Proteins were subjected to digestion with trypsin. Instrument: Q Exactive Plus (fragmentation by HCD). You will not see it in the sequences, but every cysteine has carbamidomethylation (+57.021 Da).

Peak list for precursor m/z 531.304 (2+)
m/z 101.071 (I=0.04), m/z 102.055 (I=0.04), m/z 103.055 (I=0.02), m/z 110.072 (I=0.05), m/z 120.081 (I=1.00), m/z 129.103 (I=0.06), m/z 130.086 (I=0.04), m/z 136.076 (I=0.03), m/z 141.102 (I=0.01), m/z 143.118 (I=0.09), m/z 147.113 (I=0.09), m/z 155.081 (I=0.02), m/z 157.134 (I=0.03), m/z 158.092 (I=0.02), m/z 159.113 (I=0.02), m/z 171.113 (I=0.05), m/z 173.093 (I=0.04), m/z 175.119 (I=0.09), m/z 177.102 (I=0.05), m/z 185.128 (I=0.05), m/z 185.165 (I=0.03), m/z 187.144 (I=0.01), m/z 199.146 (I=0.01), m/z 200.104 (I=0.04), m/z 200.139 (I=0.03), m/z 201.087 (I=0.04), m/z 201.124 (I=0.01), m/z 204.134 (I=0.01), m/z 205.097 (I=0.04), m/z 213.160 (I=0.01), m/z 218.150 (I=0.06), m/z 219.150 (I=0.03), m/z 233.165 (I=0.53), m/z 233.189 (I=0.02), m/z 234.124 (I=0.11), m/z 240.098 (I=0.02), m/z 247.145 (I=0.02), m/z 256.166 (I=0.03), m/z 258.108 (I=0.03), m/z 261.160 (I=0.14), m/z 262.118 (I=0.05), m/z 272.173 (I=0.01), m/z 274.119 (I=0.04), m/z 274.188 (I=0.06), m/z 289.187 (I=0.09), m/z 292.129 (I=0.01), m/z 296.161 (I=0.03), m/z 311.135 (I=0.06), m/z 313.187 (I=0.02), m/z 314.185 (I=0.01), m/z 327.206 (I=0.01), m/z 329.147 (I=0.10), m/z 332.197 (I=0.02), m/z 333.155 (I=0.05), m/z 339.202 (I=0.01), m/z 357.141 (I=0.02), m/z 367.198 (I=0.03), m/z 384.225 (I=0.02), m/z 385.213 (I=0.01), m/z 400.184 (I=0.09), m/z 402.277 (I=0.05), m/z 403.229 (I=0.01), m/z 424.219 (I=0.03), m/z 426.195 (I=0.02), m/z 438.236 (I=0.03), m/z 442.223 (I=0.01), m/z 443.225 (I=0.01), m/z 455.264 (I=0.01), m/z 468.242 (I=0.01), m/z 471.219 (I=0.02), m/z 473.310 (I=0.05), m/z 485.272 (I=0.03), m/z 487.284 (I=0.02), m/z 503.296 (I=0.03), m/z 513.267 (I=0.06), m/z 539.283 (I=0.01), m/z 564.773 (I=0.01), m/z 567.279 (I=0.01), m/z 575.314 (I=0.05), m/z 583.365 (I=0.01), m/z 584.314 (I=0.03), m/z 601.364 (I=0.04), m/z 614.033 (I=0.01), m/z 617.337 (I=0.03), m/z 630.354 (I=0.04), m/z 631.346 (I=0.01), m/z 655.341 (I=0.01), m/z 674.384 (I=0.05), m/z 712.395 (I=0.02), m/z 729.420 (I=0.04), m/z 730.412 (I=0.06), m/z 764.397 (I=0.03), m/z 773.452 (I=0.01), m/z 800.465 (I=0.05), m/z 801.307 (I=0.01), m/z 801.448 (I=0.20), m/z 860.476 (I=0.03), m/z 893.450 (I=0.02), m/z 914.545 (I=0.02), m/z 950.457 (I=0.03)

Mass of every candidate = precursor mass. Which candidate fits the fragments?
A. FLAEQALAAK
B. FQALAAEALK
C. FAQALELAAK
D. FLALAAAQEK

A; FLAEQALAAK. Counting the matched b and y ions gives 10 for A, 2 for B, 5 for C and 7 for D.

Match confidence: 99%
Assigned peaks:
147.113,y1
218.150,y2
289.187,y3
402.277,y4
473.310,y5
601.364,y6
730.412,y7
801.448,y8
261.160,b2
332.197,b3
129.103,y1-H2O
130.086,y1-NH3
200.139,y2-H2O
201.124,y2-NH3
712.395,y7-H2O
314.185,b3-H2O
443.225,b4-H2O
233.165,a2
157.134,LA-CO internal
173.093,AE-CO internal
185.128,LA internal
200.104,QA internal
201.087,AE internal
240.098,EQ-H2O internal
256.166,ALA internal
258.108,EQ internal
311.135,AEQ-H2O internal
313.187,QAL internal
327.206,ALAA internal
329.147,AEQ internal
384.225,QALA internal
400.184,AEQA internal
101.071,imm Q
102.055,imm E
120.081,imm F